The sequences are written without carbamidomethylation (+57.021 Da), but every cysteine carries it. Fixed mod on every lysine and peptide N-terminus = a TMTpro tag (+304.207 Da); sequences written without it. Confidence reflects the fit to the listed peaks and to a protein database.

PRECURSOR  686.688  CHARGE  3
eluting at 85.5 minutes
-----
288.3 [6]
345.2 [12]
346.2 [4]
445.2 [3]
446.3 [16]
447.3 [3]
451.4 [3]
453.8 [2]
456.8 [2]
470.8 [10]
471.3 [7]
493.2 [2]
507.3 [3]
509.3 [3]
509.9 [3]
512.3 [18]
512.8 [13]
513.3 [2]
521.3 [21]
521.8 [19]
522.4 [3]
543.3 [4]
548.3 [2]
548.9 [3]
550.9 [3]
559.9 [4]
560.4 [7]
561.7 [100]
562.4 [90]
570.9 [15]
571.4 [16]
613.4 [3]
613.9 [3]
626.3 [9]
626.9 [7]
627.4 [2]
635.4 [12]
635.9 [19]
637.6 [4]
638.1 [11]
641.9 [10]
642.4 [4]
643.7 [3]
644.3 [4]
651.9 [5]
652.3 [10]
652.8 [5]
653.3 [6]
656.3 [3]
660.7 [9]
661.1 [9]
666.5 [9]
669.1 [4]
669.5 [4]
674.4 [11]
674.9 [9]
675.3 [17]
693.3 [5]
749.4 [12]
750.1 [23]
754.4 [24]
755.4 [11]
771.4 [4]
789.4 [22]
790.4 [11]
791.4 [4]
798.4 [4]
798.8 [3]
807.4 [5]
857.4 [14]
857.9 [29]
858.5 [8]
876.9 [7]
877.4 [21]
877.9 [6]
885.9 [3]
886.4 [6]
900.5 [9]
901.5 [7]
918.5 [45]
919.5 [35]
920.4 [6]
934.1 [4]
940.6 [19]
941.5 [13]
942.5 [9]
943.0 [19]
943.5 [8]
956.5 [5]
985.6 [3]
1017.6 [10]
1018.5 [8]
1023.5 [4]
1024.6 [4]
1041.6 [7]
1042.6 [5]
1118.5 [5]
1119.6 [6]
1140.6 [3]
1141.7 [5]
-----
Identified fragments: 288.3 -> y2+, 345.2 -> y3+, 446.3 -> y4+, 674.4 -> y6+, 789.4 -> y7+, 918.5 -> y8+, 1017.6 -> y9+, 509.3 -> y9++, 1118.5 -> y10+, 559.9 -> y10++, 626.3 -> b3+, 754.4 -> b5+, 940.6 -> b6+, 1041.6 -> b7+, 1140.6 -> b8+, 570.9 -> b8++, 635.4 -> b9++, 749.4 -> b11++, 857.4 -> b13++, 543.3 -> y5-H2O+, 771.4 -> y7-H2O+, 900.5 -> y8-H2O+, 1023.5 -> b7-H2O+, 561.7 -> b8-H2O++, 447.3 -> y4+ 13C, 755.4 -> b5+ 13C, 790.4 -> y7+ 13C, 941.5 -> b6+ 13C, 1018.5 -> y9+ 13C, 1042.6 -> b7+ 13C
Assignment: TGYGAWTVEDLDTGLR - confident, 99%
PTMs: only the fixed ones; Elemental formula: C85[13C]7H141N21[15N]2O30; Share of listed intensity explained: 40%; Residues the ladder does not order: T1-Y3, G4-A5, L15-R16

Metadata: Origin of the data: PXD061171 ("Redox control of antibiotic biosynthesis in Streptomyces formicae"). Species of origin: Streptomyces formicae. The study examines how the formicamycin biosynthetic gene cluster in Streptomyces formicae is regulated by its pathway-specific regulators, including the redox-sensitive MarR-family repressor ForJ. Whole-cell proteomics compared wild type with a forJ deletion mutant grown on solid medium, using TMT16plex multiplexing with high-pH reversed-phase fractionation. Recorded for this sample: material: whole-cell biomass; medium: SFM agar; time: 5 days growth. The proteins were cleaved with trypsin. Instrument: Orbitrap Eclipse, CID. Expect fragment mass errors of up to 0.5 m/z.